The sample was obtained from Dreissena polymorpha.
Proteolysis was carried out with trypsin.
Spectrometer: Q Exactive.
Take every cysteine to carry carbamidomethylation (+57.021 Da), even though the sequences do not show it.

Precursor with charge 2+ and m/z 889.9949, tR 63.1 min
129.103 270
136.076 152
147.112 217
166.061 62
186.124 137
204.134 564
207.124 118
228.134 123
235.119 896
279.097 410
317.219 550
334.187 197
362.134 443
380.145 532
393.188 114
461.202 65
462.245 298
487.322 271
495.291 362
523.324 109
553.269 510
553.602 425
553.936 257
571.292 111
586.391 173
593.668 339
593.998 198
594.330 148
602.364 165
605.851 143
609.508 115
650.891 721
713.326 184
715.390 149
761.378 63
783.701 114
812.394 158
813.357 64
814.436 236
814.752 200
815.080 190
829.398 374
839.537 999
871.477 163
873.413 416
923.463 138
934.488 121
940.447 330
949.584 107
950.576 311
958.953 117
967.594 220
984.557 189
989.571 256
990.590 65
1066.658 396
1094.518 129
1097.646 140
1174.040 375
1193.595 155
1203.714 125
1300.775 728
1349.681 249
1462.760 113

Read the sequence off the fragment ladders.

The 2+ precursor ion, m/z 889.9949, has neutral mass 1777.975 Da.

Take water plus a proton (19.018) as the start and read the y series from the C-terminus:
y1 147.112: +128.094 = K
y2 204.134: +57.022 = G
y3 317.219: +113.085 = L/I
y5 487.322: +170.103 = possibly A + V, or G + L/I (order not shown)
y6 586.391: +99.069 = V
y(n) 839.537: +253.146 = possibly P + R (order not shown)
y(n) 967.594: +128.057 = Q
y(n) 1066.658: +99.064 = V
y(n) 1203.714: +137.056 = H
y(n) 1300.775: +97.061 = P
From the final y ion to the whole peptide (MH+): 478.21 = residues left unassigned

b ladder, starting at 1.007 for a proton, read from the N-terminus:
b2 279.097: +278.090 = possibly D + Y, or F + M, or M + M(+15.99) (order not shown)
b3 380.145: +101.048 = T
b(n) 713.326: +333.181 = residues left unassigned
b(n) 812.394: +99.068 = V
b(n) 940.447: +128.053 = Q
b(n) 1094.518: +154.071 = possibly G + P (order not shown)
b(n) 1193.595: +99.077 = V
b(n) 1349.681: +156.086 = possibly R, or G + V (order not shown)
b(n) 1462.760: +113.079 = L/I
What remains between the final b ion and the whole peptide (MH+, less water)? 298.21 = residues left unassigned

Across the two ladders, b 380.145 to the complement of y 1300.775: 99.07 = V
Across the two ladders, b 1349.681 to the complement of y 487.322: 57.01 = G

From these steps alone: (278.090 Da)TVPHVQ(154.071 Da)VVGLLGK. I and L are not distinguished.

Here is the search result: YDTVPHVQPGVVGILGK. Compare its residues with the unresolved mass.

278.090 Da is YD, whose residues add up to 278.090.
154.071 Da is PG, whose residues add up to 154.074.
The whole peptide comes to 1777.973 Da, against 1777.975 measured.

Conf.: almost certain, 99%
Assignments:
y1 147.112
y2 204.134
y3 317.219
y5 487.322
y6 586.391
y9 839.537
y10 967.594
y11 1066.658
y12 1203.714
y12++ 602.364
y13 1300.775
y13++ 650.891
b2 279.097
b3 380.145
b6 713.326
b7 812.394
b8 940.447
b10 1094.518
b11 1193.595
b13 1349.681
b14 1462.760
y1-H2O 129.103
y2-H2O 186.124
y10-NH3 950.576
b3-H2O 362.134
b4-H2O 461.202
PH-CO internal 207.124
VQ internal 228.134
PH internal 235.119
VPH internal 334.187
PHVQ internal 462.245
PGVVGI internal 523.324
Y immonium 136.076